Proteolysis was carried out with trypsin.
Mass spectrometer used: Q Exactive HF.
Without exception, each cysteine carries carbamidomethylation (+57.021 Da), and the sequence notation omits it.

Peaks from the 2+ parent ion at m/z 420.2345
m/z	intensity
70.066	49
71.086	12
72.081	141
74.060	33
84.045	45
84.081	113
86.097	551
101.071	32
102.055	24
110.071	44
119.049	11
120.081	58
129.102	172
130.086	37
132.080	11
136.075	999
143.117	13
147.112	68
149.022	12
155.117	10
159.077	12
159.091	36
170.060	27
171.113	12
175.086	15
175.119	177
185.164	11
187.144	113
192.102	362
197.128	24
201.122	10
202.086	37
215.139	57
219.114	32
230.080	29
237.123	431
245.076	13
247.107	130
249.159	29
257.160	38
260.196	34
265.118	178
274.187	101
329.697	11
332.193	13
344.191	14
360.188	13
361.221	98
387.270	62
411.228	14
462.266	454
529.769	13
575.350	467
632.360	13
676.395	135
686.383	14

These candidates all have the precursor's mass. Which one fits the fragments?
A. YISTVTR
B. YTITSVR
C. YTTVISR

Answer: B
Totals of matched b and y ions: 2 for A, 7 for B and 4 for C.

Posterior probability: 99%
Fragment ions:
immonium V	72.081
immonium T	74.060
immonium L/I	86.097
immonium Y	136.075
y1	175.119
internal-TI-CO	187.144
internal-TI-H2O	197.128
internal-TI	215.139
a2	237.123
b2-H2O	247.107
y2-NH3	257.160
b2	265.118
y2	274.187
y6-H2O++	329.697
y3-NH3	344.191
b3-H2O	360.188
y3	361.221
prec-H2O++	411.228
y4	462.266
y5	575.350
y6	676.395